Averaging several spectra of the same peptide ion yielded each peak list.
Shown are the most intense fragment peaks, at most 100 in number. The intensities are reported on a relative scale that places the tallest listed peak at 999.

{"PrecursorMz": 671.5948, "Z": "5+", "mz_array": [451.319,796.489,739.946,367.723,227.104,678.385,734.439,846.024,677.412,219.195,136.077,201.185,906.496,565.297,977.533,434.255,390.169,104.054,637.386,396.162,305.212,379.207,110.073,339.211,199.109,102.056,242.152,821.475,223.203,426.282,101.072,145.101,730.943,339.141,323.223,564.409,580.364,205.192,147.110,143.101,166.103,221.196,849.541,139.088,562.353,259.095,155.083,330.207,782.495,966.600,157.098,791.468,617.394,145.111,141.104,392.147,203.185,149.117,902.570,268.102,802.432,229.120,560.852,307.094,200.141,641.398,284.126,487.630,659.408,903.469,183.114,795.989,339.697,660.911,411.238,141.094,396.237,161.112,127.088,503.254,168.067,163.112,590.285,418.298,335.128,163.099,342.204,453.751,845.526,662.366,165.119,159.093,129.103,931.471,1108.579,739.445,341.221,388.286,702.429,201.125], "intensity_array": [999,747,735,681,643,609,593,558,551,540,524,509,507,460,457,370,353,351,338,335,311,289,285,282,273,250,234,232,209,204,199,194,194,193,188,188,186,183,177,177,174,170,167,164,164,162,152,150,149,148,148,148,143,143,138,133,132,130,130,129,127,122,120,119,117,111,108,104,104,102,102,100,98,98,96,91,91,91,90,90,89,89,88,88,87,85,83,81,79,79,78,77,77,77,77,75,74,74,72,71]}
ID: [iTRAQ8plex]-NK[iTRAQ8plex]PATLSTGLVIQVPEYLSPGEK[iTRAQ8plex] (confidence 99%)
Modifications: an iTRAQ 8-plex tag on the N-terminus, an iTRAQ 8-plex tag on K2 and an iTRAQ 8-plex tag on K23
From protein: Elongation factor P-like protein (yeiP, P0A6N8)
Residues: 153-175
Stretches of unproven order: N1-K2, P3-T5, T8-G9, P15-L18
Annotated peaks: {"y1": 451.319, "b10²⁺": 796.489, "b9²⁺": 739.946, "y4²⁺": 367.723, "y4": 734.439, "b11²⁺": 846.024, "imm(Y)": 136.077, "int PEY": 390.169, "y3": 637.386, "tag ion": 305.212, "imm(E)": 102.056, "y5": 821.475, "b2²⁺": 426.282, "imm(Q)": 101.072, "b9-H2O²⁺": 730.943, "y2": 580.364, "y2-H2O": 562.353, "b13²⁺": 966.600, "b6²⁺": 617.394, "b12²⁺": 902.570, "b5²⁺": 560.852, "int PGE": 284.126, "b7²⁺": 660.911, "y5²⁺": 411.238, "int PEYL": 503.254, "int PEYLS": 590.285, "y9²⁺": 662.366, "int VIQ": 341.221, "b8-H2O²⁺": 702.429}

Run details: The sample was obtained from Escherichia coli. Fragment ions were generated by HCD.